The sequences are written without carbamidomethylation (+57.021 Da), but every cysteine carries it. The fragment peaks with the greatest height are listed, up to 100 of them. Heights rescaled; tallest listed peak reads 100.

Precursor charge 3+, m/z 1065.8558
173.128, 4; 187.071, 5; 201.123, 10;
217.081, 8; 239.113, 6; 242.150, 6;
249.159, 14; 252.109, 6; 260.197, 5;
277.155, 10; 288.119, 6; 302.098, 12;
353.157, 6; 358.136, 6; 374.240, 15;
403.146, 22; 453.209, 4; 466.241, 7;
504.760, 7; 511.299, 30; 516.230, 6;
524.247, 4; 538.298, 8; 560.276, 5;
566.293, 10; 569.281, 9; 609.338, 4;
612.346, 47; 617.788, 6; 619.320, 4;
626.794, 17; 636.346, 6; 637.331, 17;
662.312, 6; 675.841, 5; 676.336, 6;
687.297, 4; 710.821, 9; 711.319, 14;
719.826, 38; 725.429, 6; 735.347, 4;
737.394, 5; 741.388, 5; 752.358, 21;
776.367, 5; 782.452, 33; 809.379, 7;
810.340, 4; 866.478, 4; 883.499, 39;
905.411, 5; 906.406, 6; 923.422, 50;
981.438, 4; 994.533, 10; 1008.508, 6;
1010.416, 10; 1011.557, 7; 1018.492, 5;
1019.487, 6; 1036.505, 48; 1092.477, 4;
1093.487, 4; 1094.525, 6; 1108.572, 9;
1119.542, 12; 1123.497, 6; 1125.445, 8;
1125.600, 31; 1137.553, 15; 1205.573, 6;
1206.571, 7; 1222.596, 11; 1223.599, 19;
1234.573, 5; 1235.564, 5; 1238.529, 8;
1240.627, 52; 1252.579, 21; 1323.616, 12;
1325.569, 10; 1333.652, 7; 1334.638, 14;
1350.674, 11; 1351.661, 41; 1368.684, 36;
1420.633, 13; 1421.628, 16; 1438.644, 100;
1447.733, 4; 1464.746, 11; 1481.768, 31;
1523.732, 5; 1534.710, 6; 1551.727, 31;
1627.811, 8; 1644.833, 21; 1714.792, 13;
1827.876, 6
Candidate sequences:
#1 ISIDHADGNLTDADIYLQDNQTGITHNLK 0.99
PTMs: none
Molecular formula: C136H215N39O50
Calculated mass: 3194.5480 Da
Intensity explained: 89%
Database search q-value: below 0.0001
From protein: T9SS C-terminal target domain-containing protein (Fjoh_3818, A5FD96)
Organism: Flavobacterium johnsoniae
Measured neutral mass: 3194.546 Da
Interpreted peaks: 260.20 [y2] | 374.24 [y3] | 511.30 [y4] | 612.35 [y5] | 725.43 [y6] | 782.45 [y7] | 883.50 [y8] | 1011.56 [y9] | 1125.60 [y10] | 1240.63 [y11] | 1368.68 [y12] | 1481.77 [y13] | 741.39 [y13 2+] | 1644.83 [y14] | 1222.60 [y22 2+] | 201.12 [b2] | 566.29 [b5] | 637.33 [b6] | 752.36 [b7] | 809.38 [b8] | 923.42 [b9] | 1036.51 [b10] | 1137.55 [b11] | 569.28 [b11 2+] | 1252.58 [b12] | 626.79 [b12 2+] | 1323.62 [b13] | 662.31 [b13 2+] | 1438.64 [b14] | 719.83 [b14 2+] | 1551.73 [b15] | 776.37 [b15 2+] | 1714.79 [b16] | 1827.88 [b17] | 866.48 [y8-NH3] | 994.53 [y9-NH3] | 1108.57 [y10-NH3] | 1223.60 [y11-NH3] | 1350.67 [y12-H2O] | 1351.66 [y12-NH3] | 675.84 [y12-H2O 2+] | 676.34 [y12-NH3 2+] | 1464.75 [y13-NH3] | 1627.81 [y14-NH3] | 619.32 [b6-H2O] | 905.41 [b9-H2O] | 453.21 [b9-H2O 2+] | 1018.49 [b10-H2O] | 1019.49 [b10-NH3] | 1119.54 [b11-H2O] | 560.28 [b11-H2O 2+] | 1234.57 [b12-H2O] | 1235.56 [b12-NH3] | 617.79 [b12-H2O 2+] | 1420.63 [b14-H2O] | 1421.63 [b14-NH3] | 710.82 [b14-H2O 2+] | 711.32 [b14-NH3 2+] | 1534.71 [b15-NH3] | 173.13 [a2] | 538.30 [a5] | 609.34 [a6] | 1008.51 [a10] | 1523.73 [a15] | 187.07 [int. AD] | 217.08 [int. TD] | 239.11 [int. TH] | 242.15 [int. LQ] | 249.16 [int. IY-CO] | 252.11 [int. HN] | 277.16 [int. IY] | 288.12 [int. TDA] | 302.10 [int. DAD] | 353.16 [int. THN] | 358.14 [int. QDN] | 403.15 [int. TDAD] | 466.24 [int. ITHN]

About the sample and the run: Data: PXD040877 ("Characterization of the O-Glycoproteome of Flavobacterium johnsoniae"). The sample is from Flavobacterium johnsoniae UW101. The sample: strain: UW101; extract: SDS-PAGE gel bands, trypsin digest. The protease used was trypsin. Measurements were performed with Orbitrap Fusion Lumos as the instrument.